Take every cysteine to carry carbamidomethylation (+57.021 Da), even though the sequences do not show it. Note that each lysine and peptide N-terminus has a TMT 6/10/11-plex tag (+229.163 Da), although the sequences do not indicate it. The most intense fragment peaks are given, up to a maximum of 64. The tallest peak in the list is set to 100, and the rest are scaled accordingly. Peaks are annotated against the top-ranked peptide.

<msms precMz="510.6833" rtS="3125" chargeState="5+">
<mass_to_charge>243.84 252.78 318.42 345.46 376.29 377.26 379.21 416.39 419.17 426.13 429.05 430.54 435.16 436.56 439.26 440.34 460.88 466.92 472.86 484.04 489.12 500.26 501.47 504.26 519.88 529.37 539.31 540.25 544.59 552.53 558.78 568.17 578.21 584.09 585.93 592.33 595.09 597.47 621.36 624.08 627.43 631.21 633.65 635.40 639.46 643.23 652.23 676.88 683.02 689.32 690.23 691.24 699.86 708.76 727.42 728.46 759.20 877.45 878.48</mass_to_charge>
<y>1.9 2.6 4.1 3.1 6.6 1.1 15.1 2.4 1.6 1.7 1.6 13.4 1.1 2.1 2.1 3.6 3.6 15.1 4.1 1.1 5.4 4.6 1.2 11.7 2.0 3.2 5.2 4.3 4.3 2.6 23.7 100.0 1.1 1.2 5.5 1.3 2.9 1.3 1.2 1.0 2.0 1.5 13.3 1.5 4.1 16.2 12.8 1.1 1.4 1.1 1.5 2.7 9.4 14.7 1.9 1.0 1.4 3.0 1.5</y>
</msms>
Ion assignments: 568.17 -> y8++ | 708.76 -> b11++ | 652.23 -> b10++ | 504.26 -> y2 | 699.86 -> b11-H2O++ or b11-NH3++ | 376.29 -> y1 | 585.93 -> b9-H2O++ | 318.42 -> y3++ | 440.34 -> y5++ | 529.37 -> b3 | 877.45 -> b6 | 595.09 -> b9++ | 252.78 -> y2++ | 416.39 -> b2 | 878.48 -> b6 isotope | 377.26 -> y1 isotope
ID: SVLCSTPTINIPASPFMQK
P(correct): 99%
Lower-ranked matches: none in contention
Modified residues: only the fixed ones
Molecular formula: C108[13C]8H191N25[15N]2O32S2
Theoretical neutral mass: 2548.3799 Da
Error: +0.1 ppm
Explained intensity: 51%
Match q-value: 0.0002
Stretches of unproven order: S1-V2, C4-T6, P7-I9, P12-S14, P15-F16

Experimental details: The sample originates from Homo sapiens. The study evaluates how the choice of heating temperatures affects the sensitivity of the proteome integral solubility alteration (PISA) thermal shift assay. Human cell line lysate was treated with a ligand (here 10 mM NAD) or control, heated at selected temperatures (52 and 54 °C), and the soluble fractions were compared by TMT-based quantitative proteomics. Recorded for this sample: material: cell line lysate. The proteins were cleaved with trypsin. Instrument: Orbitrap Fusion; fragmentation: CID. Fragment tolerance: 0.5 m/z.